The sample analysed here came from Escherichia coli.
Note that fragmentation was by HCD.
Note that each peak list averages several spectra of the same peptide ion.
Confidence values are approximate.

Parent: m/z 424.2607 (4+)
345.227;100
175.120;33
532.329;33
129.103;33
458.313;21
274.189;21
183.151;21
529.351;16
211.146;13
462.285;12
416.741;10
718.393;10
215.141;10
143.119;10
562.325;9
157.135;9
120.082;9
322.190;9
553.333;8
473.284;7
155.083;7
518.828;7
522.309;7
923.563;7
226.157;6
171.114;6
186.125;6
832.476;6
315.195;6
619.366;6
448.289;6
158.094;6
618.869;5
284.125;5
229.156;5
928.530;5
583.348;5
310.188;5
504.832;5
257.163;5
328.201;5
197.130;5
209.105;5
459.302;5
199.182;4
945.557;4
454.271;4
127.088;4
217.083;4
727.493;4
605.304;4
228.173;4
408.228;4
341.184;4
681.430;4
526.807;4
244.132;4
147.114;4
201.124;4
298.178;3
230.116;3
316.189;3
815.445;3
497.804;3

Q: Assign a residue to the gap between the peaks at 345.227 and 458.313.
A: A difference of 113.086 is observed; it matches leucine or isoleucine (L/I), residue mass 113.084.

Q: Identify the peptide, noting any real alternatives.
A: LPKDVKIEIEAIAVR
Estimated confidence: 85%
Not ruled out: LPKDVKLEIEAIAVR (10%)
These differ only by I and L, which have the same mass.

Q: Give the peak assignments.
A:
m/z 175.12: y1
m/z 274.19: y2
m/z 345.23: y3
m/z 458.31: y4
m/z 529.35: y5
m/z 211.15: b2
m/z 454.27: b4
m/z 681.43: b6
m/z 923.56: b8
m/z 462.29: b8^2+
m/z 518.83: b9^2+
m/z 583.35: b10^2+
m/z 618.87: b11^2+
m/z 158.09: y1-NH3
m/z 257.16: y2-NH3
m/z 328.20: y3-NH3
m/z 183.15: a2
m/z 143.12: internal AV-CO
m/z 171.11: internal AV
m/z 226.16: internal PK
m/z 228.17: internal VK
m/z 244.13: internal KD
m/z 341.18: internal PKD
m/z 619.37: b11^2+ isotope

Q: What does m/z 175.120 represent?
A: The ion observed at m/z 175.120 is y1. It represents the last residue (R), charge 1+.

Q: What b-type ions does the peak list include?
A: b2, b4, b6, b8, b9, b10 and b11.